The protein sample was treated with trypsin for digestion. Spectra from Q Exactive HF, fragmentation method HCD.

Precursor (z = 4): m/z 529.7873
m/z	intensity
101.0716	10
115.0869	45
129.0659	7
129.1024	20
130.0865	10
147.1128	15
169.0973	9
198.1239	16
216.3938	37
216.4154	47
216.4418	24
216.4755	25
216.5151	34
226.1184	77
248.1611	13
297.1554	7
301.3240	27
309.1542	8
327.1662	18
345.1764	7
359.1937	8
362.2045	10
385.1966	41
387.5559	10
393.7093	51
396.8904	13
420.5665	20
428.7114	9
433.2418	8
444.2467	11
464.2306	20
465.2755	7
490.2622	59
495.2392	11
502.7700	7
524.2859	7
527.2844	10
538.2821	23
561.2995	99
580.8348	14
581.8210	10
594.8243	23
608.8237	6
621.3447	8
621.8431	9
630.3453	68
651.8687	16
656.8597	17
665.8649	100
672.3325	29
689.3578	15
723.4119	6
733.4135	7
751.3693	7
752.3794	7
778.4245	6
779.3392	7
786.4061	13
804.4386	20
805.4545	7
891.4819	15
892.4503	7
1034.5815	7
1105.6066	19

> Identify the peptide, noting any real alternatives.
- PQTLSPSHRAIAAPQAGANTK (confident, 99%)

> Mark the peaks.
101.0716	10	imm. Q
115.0869	45	?
129.0659	7	internal AG
129.1024	20	y1-H2O
130.0865	10	y1-NH3
147.1128	15	y1
169.0973	9	internal AP
198.1239	16	a2
216.3938	37	?
216.4154	47	?
216.4418	24	?
216.4755	25	?
216.5151	34	?
226.1184	77	b2
248.1611	13	y2
297.1554	7	internal APQ
301.3240	27	?
309.1542	8	b3-H2O
327.1662	18	b3
345.1764	7	?
359.1937	8	b10^3
362.2045	10	y3
385.1966	41	y8-NH3^2
387.5559	10	?
393.7093	51	y8^2
396.8904	13	b11^3
420.5665	20	b12^3
428.7114	9	?
433.2418	8	y4
444.2467	11	b13^3
464.2306	20	?
465.2755	7	?
490.2622	59	y5
495.2392	11	?
502.7700	7	b9^2
524.2859	7	?
527.2844	10	b5
538.2821	23	b10^2
561.2995	99	y6
580.8348	14	?
581.8210	10	?
594.8243	23	b11^2
608.8237	6	?
621.3447	8	b12-H2O^2
621.8431	9	b12-H2O^2 iso1
630.3453	68	b12^2
651.8687	16	?
656.8597	17	b13-H2O^2
665.8649	100	b13^2
672.3325	29	y7-NH3
689.3578	15	y7
723.4119	6	?
733.4135	7	?
751.3693	7	?
752.3794	7	?
778.4245	6	b15^2
779.3392	7	?
786.4061	13	y8
804.4386	20	?
805.4545	7	?
891.4819	15	?
892.4503	7	?
1034.5815	7	?
1105.6066	19	?

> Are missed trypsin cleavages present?
After R9; 1 in total.

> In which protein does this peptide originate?
Zinc finger C2HC domain-containing protein 1A (Zc2hc1a, Q8BJH1), residues 218 to 238.

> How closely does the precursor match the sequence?
Calculated m/z: 529.7869; error: +0.8 ppm.